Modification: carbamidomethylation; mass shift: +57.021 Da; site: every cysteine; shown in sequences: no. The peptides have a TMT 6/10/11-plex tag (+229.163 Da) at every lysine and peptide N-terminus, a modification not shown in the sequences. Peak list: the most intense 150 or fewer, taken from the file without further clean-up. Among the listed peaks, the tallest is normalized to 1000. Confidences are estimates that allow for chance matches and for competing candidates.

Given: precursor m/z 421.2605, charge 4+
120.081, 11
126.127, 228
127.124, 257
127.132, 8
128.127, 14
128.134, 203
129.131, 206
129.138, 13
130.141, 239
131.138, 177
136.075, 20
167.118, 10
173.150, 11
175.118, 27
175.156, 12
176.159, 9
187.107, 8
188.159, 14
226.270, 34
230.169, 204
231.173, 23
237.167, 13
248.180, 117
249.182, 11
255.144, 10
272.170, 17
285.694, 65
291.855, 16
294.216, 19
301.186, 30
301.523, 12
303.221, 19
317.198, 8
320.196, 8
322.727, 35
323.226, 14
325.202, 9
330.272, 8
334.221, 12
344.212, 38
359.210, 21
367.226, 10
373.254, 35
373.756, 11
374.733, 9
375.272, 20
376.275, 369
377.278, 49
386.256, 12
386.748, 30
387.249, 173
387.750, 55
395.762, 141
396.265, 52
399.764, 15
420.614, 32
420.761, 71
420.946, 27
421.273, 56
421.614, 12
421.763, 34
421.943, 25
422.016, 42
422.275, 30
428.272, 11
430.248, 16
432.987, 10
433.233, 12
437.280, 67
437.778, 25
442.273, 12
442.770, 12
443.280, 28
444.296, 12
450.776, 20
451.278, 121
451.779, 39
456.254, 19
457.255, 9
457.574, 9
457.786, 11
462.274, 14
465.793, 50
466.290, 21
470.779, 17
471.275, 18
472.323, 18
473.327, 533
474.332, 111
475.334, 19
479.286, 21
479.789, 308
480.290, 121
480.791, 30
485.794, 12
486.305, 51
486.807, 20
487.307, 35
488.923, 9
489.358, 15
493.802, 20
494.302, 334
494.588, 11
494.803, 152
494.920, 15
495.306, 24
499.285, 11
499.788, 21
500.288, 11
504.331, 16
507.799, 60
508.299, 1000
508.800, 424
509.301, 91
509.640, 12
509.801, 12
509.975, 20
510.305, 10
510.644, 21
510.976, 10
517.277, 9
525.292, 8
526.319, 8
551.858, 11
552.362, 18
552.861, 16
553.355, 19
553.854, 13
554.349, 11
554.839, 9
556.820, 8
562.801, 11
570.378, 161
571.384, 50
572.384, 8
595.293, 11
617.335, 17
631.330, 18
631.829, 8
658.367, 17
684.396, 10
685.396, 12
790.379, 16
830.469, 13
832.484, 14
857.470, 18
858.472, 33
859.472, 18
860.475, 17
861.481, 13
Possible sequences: {"KGEQGGPPPK": "almost certain, 99%"}
Calculated monoisotopic mass: 1681.0131 Da
Mass error: -0.1 ppm
Explained intensity: 67%
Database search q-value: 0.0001
Protein: Translation initiation factor eIF2B subunit delta (EIF2B4, Q9UI10)
Location: 119-128
Neutral mass: 1681.013 Da
Order not shown by the fragments: none
Peaks accounted for:
reporter	126.127
reporter	127.124
reporter	127.132
reporter	128.127
reporter	128.134
reporter	129.131
reporter	129.138
reporter	130.141
reporter	131.138
tag ion	230.169
tag ion isotope	231.173
y2^2	237.167
y3^2	285.694
b1^2	294.216
b2^2	322.727
b2^2 isotope	323.226
y4^2	334.221
y1	376.275
y1 isotope	377.278
b3^2	387.249
b3^2 isotope	387.750
b4-H2O^2	442.273
b4-H2O^2 isotope	442.770
b4^2	451.278
b4^2 isotope	451.779
b5-H2O^2	470.779
b5-NH3^2	471.275
y2	473.327
y2 isotope	474.332
y2 2nd isotope	475.334
b5^2	479.789
b5^2 isotope	480.290
b5^2 2nd isotope	480.791
b6-NH3^2	499.788
b6-NH3^2 isotope	500.288
b6^2	508.299
b6^2 isotope	508.800
b6^2 2nd isotope	509.301
b6^2 3rd isotope	509.801
y3-NH3	553.355
b7^2	556.820
y3	570.378
y3 isotope	571.384
y3 2nd isotope	572.384

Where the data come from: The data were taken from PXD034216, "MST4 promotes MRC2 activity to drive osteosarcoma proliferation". Species sampled: Homo sapiens. Recorded for this sample: strain: SaOS-2; material: osteosarcoma cells; tmt mix: MST4 overexpression and empty vector control, three replicates each. Peptides were produced with trypsin as the protease. The instrument in this experiment was Orbitrap Fusion; ions were fragmented by HCD.